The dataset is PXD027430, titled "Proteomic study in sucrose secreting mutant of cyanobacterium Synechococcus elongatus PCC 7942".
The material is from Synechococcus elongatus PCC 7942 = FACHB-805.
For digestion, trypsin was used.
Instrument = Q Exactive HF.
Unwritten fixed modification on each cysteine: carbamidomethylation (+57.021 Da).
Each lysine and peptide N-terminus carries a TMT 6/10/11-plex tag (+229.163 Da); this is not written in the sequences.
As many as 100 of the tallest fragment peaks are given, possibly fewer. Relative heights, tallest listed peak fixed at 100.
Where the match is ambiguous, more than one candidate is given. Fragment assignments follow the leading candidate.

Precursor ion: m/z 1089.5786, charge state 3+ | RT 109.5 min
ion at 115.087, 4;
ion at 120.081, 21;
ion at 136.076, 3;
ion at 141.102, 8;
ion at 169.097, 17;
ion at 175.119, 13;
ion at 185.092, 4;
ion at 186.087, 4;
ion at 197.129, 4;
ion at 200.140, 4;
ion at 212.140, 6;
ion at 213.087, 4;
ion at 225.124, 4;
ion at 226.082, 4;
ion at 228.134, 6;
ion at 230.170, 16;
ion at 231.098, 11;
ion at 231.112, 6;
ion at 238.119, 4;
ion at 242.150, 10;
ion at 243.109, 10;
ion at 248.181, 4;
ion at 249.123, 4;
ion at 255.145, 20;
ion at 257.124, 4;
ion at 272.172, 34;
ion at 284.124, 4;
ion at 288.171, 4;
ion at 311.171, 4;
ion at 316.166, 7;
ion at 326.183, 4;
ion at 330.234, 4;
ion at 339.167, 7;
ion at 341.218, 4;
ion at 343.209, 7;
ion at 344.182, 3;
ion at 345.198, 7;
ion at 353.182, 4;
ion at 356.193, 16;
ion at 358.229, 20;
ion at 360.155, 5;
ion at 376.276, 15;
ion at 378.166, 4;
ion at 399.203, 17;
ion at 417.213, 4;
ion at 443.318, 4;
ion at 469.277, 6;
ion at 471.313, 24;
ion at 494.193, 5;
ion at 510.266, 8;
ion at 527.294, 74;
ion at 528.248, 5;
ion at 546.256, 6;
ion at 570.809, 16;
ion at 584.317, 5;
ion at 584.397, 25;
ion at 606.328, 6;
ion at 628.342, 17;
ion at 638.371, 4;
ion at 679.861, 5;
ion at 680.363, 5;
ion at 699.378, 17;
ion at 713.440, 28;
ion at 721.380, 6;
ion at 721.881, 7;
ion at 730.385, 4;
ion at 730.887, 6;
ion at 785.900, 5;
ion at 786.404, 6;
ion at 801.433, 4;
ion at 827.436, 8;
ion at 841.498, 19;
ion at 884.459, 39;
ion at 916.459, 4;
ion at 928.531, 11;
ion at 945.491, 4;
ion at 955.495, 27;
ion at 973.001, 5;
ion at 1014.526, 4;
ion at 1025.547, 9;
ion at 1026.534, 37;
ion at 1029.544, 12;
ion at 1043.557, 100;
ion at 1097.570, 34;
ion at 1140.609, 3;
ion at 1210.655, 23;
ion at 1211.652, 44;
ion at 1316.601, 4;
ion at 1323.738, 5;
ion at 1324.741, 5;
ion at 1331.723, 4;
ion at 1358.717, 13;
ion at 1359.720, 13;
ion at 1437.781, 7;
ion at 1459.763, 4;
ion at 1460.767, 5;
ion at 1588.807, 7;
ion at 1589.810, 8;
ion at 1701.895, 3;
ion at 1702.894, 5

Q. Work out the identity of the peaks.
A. 1043.557: b7 | 527.294: y5 | 1211.652: b9 | 884.459: y9 | 1026.534: y11 | 272.172: y2 | 1097.570: y12 | 713.440: b4 | 955.495: y10 | 584.397: b3 | 471.313: b2 | 1210.655: y13 | 120.081: immonium F | 255.145: y2-17 | 358.229: b1 | 841.498: b5 | 169.097: int PA | 699.378: y7 | 628.342: y6 | 356.193: int LQN | 230.170: cleaved tag | 1359.720: b10+i | 1358.717: b10 | 175.119: y1 | 928.531: b6 | 231.098: int TE | 243.109: int QN | 242.150: int LQ | 1025.547: b7-18 | 510.266: y5-17 | 1589.810: b12+i | 827.436: y8 | 141.102: int PA-28 | 343.209: y3 | 316.166: int PAF | 1437.781: y15 | 1588.807: b12 | 231.112: int FT-18 | 546.256: int PAFTE | 228.134: int NL | 469.277: int LQNL | 1324.741: y14+i | 360.155: int FTE-18 | 1323.738: y14 | 1460.767: b11+i | 1702.894: b13+i | 417.213: int PAFT | 341.218: int NLL | 257.124: int AGQ | 326.183: y3-17 | 213.087: int DP | 353.182: int PSAP | 186.087: int GQ | 330.234: a1 | 378.166: int FTE | 443.318: a2 | 284.124: int DPA | 1459.763: b11 | 200.140: int NL-28 | 249.123: int FT | 185.092: int PS | 1140.609: b8 | 344.182: int TEL | 1701.895: b13

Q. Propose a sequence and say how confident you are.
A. QILEQSDPAFTELQNLLAAAGQATPSAPR, probability 99%